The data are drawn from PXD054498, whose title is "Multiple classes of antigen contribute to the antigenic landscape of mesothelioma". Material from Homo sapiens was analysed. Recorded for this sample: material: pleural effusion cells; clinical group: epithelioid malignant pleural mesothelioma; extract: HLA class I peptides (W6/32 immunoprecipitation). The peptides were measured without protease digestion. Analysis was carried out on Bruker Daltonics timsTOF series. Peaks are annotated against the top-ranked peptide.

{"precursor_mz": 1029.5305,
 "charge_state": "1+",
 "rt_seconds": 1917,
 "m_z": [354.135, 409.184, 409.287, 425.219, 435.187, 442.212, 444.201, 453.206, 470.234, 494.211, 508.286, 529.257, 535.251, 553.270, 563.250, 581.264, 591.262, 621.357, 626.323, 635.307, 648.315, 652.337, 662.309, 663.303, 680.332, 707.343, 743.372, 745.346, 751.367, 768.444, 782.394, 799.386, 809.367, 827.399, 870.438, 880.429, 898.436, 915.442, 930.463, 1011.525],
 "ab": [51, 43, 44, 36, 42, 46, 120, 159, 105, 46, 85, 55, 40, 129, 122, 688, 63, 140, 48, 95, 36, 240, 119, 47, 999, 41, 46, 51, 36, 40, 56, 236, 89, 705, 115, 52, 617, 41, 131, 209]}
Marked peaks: 930.463 y8, 453.206 b4, 581.264 b5, 680.332 b6, 827.399 b7, 898.436 b8, 563.250 b5-H2O, 663.303 b6-NH3, 880.429 b8-H2O, 553.270 a5, 652.337 a6, 870.438 a8, 1011.525 p-H2O, 354.135 internal HSE, 444.201 internal SEQV
Interpretation: VHSEQVFAL, 99%
Chemical formula: C47H72N12O14
Theoretical neutral mass: 1028.5291 Da
Bond coverage: 6 of 8
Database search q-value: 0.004
Stretches of unproven order: H2-E4